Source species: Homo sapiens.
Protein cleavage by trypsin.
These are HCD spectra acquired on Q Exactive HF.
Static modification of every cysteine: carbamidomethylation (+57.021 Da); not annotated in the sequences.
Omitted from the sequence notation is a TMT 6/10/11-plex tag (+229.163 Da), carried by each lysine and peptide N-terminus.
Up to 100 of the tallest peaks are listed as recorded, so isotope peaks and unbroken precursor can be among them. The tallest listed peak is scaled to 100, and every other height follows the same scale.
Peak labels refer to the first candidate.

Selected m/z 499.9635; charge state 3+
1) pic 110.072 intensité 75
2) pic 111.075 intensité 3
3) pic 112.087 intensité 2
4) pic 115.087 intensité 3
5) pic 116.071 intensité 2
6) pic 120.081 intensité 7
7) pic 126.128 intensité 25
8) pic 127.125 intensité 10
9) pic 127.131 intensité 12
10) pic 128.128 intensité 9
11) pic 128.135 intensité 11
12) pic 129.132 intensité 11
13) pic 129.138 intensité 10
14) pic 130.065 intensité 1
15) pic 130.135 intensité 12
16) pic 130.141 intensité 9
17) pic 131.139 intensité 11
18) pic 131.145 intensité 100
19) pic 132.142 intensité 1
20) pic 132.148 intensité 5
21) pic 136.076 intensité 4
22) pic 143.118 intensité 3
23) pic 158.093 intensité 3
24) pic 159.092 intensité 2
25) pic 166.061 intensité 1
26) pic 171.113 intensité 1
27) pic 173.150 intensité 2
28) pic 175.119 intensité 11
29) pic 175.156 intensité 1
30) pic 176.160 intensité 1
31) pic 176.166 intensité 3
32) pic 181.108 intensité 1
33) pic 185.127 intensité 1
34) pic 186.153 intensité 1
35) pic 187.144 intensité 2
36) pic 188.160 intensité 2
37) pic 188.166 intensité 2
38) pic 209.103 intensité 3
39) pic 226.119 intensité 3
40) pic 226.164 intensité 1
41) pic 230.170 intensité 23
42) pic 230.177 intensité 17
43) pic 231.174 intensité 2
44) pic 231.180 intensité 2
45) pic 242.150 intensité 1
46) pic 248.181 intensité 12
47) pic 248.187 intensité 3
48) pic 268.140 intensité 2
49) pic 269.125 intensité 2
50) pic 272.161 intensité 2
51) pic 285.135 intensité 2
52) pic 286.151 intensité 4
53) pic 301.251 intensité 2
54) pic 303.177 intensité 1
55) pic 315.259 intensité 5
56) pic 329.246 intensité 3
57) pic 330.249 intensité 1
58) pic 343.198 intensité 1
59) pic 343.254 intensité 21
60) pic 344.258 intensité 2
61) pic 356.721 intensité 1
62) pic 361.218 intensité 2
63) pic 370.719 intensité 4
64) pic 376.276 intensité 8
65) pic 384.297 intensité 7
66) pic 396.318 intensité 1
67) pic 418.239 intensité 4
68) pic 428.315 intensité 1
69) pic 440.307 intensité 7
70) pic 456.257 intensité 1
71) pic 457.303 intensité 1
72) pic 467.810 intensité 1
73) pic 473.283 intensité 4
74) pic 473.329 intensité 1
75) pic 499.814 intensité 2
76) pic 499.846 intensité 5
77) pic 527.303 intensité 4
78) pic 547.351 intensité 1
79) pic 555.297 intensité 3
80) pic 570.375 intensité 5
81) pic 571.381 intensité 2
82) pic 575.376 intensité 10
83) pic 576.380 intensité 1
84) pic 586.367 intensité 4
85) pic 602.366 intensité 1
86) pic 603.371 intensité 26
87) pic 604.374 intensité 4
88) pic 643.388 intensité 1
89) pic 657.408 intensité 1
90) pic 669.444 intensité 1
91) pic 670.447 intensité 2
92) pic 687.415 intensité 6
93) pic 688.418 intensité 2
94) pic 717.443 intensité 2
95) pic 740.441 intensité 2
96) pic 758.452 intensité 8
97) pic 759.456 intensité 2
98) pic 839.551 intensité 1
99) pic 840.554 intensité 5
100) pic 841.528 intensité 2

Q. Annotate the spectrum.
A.
* 175.119 = y_1+
* 303.177 = y_2+
* 473.283 = y_4+
* 586.367 = y_5+
* 687.415 = y_6+
* 758.452 = y_7+
* 343.254 = b_1+
* 440.307 = b_2+
* 603.371 = b_3+
* 370.719 = b_4++
* 158.093 = y_1-NH3+
* 286.151 = y_2-NH3+
* 456.257 = y_4-NH3+
* 315.259 = a_1+
* 575.376 = a_3+
* 143.118 = internal-LG-CO
* 171.113 = internal-LG
* 181.108 = internal-HA-CO
* 209.103 = internal-HA
* 242.150 = internal-IQ
* 272.161 = internal-TLG
* 343.198 = internal-ATLG
* 110.072 = imm. H
* 112.087 = imm. R-NH3
* 136.076 = imm. Y
* 230.170 = whole tag
* 126.128 = reporter
* 127.125 = reporter
* 127.131 = reporter
* 128.128 = reporter
* 128.135 = reporter
* 129.132 = reporter
* 129.138 = reporter
* 130.135 = reporter
* 130.141 = reporter
* 131.139 = reporter
* 131.145 = reporter
* 111.075 = imm. H 13C
* 132.142 = reporter 13C
* 132.148 = reporter 13C
* 231.174 = whole tag 13C
* 344.258 = b_1+ 13C
* 576.380 = a_3+ 13C
* 604.374 = b_3+ 13C
* 688.418 = y_6+ 13C
* 759.456 = y_7+ 13C

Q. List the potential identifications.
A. LPYHATLGIQR
Reliability: 99%

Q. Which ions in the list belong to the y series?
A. y1, y2, y4, y5, y6 and y7.